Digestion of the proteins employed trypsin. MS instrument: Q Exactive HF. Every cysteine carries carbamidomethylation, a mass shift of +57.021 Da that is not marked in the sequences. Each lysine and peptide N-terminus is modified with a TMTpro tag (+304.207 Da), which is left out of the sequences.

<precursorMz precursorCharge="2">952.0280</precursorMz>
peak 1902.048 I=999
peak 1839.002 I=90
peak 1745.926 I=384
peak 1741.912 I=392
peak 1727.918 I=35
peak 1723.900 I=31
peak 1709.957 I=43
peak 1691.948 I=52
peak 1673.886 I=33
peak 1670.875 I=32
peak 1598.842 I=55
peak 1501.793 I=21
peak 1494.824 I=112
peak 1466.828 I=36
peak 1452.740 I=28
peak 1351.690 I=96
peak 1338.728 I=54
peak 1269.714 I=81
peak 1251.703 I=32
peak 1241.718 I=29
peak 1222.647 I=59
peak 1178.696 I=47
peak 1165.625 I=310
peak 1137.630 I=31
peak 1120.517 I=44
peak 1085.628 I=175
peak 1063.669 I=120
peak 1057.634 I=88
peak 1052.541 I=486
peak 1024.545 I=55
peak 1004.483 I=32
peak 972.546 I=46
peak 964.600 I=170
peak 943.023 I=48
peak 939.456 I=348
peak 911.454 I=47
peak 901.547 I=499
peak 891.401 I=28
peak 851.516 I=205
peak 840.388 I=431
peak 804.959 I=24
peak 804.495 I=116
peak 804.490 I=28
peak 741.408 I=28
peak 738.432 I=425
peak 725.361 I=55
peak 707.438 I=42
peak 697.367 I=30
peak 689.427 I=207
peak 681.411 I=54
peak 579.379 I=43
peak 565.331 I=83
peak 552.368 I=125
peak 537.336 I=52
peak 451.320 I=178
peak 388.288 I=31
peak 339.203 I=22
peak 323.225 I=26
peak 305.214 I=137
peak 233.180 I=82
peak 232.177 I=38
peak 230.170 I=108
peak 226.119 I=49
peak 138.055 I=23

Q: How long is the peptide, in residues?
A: 11 amino acid residues.

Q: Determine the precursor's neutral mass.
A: By the relation M = (m/z − 1.00728) × 2, M is 1902.041 Da.

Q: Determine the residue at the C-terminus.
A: K (lysine).

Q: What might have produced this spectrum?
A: PYCDVLIGETK
P(correct): 99%

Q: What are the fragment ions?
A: b6 = 1052.541, b4 = 840.388, y4 = 738.432, b5 = 939.456, b7 = 1165.625, y5 = 851.516, y1 = 451.320, y6 = 964.600, cleaved tag = 305.214, y2 = 552.368, y7 = 1063.669, b9 = 1351.690, b2 = 565.331, b8 = 1222.647, b3 = 725.361, a6 = 1024.545, y3 = 681.411, y9 = 1338.728, a2 = 537.336, p-H2O^2+ = 943.023, y8 = 1178.696, a7 = 1137.630, a3 = 697.367, b10 = 1452.740, y10 = 1501.793

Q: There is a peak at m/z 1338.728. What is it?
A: m/z 1338.728 corresponds to y9, i.e. the last 9 residues (CDVLIGETK), charge 1+.

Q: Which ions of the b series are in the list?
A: b2, b3, b4, b5, b6, b7, b8, b9 and b10.

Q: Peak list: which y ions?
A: y1, y2, y3, y4, y5, y6, y7, y8, y9 and y10.

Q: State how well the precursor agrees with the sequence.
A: The calculated m/z comes out at 952.0282, for an error of -0.2 ppm.